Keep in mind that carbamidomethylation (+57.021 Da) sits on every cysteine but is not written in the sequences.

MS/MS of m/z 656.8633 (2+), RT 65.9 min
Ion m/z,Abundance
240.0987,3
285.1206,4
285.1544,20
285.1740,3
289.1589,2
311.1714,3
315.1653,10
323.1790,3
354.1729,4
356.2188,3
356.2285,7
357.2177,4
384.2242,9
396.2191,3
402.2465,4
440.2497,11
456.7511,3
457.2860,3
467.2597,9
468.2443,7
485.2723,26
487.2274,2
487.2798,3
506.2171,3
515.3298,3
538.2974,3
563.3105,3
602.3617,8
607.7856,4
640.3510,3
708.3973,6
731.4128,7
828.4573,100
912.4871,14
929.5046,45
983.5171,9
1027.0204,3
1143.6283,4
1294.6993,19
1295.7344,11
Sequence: GINVTPESLIGGR
Assignment confidence: 99%
Modified residues: none | Theoretical neutral mass: 1311.7147 Da | Protein match: Iron complex outermembrane recepter protein (SAMN05444388_101540, A0A1M5GRV9) | Species: Flavobacterium johnsoniae
Labelled peaks: b3+ at 285.1544; y3+ at 289.1589; internal-NVT at 315.1653; a4+ at 356.2285; b4+ at 384.2242; y4+ at 402.2465; b5-H2O+ at 467.2597; b5-NH3+ at 468.2443; b5+ at 485.2723; y5+ at 515.3298; y6+ at 602.3617; y8+ at 828.4573; y9+ at 929.5046

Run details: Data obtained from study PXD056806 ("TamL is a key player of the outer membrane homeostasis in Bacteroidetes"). This one is from Flavobacterium johnsoniae. Sample details: medium: CYE medium. Digestion enzyme: trypsin. The measurements were made on timsTOF Pro.